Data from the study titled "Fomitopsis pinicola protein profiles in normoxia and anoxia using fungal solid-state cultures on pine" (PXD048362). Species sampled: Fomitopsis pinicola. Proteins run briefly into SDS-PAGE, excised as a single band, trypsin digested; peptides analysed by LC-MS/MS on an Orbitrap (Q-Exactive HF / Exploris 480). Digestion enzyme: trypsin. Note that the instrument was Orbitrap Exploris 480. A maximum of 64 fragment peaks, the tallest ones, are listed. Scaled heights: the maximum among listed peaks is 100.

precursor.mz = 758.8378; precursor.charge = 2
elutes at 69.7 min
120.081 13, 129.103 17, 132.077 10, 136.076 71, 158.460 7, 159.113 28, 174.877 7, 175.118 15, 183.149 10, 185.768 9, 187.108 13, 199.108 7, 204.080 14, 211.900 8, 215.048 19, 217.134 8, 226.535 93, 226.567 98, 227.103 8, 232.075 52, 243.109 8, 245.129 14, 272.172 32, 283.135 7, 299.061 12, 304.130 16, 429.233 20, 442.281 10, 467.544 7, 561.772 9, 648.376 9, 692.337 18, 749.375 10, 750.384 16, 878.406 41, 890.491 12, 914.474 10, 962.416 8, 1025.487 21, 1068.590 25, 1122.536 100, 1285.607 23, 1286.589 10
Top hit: AC(+57.02)YPFWYQEPR, probability 0.99
Theoretical neutral mass: 1515.6605 Da | Precursor error: +0.3 ppm | Intensity explained: 43% | Bonds covered: 6 of 10 | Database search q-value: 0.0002 | Source protein: Pyruvate kinase (FOMPIDRAFT_87594, S8EID1) | Residues the ladder does not order: A1-C2, F5-W6, Y7-E9
Interpreted peaks: 1122.536 -> y8, 136.076 -> imm Y, 232.075 -> b2, 272.172 -> y2, 1285.607 -> y9, 1025.487 -> y7, 692.337 -> y5, 175.118 -> y1, 245.129 -> PF internal, 204.080 -> a2, 120.081 -> imm F, 561.772 -> y8 2+, 227.103 -> EP internal, 217.134 -> PF-CO internal, 199.108 -> EP-CO internal